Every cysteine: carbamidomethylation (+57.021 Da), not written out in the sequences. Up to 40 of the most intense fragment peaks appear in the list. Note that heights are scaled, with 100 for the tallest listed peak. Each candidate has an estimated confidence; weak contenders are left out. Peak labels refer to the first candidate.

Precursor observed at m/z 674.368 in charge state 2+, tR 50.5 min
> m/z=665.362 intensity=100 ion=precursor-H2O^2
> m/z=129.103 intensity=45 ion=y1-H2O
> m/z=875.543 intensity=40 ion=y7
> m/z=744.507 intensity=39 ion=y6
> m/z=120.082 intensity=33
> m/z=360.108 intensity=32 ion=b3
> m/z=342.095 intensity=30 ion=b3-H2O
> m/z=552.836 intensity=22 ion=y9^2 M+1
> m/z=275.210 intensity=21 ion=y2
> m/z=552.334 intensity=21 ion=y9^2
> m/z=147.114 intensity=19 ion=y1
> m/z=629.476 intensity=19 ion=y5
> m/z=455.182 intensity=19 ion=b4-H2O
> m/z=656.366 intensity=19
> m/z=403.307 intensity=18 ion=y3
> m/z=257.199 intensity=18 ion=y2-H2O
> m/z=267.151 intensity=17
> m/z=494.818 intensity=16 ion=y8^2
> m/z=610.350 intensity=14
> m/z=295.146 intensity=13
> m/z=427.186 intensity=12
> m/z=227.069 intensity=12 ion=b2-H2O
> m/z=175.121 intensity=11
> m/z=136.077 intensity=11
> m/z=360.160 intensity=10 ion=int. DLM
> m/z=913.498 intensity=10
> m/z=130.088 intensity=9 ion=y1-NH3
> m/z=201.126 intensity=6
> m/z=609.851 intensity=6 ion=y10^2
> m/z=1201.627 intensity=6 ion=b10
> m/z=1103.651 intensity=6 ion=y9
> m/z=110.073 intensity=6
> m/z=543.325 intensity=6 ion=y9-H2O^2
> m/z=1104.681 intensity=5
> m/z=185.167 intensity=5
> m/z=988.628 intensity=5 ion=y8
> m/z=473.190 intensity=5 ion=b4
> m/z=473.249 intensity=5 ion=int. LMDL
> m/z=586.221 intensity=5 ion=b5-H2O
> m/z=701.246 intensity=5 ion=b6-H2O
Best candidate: EDDLMDLIKKK
How sure: 99%
Mods: none
Elemental formula: C58H102N14O20S
Bond coverage: 9 of 10
Taxon: Homo sapiens

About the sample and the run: The sample comes from Homo sapiens. Precursor fragmentation: HCD.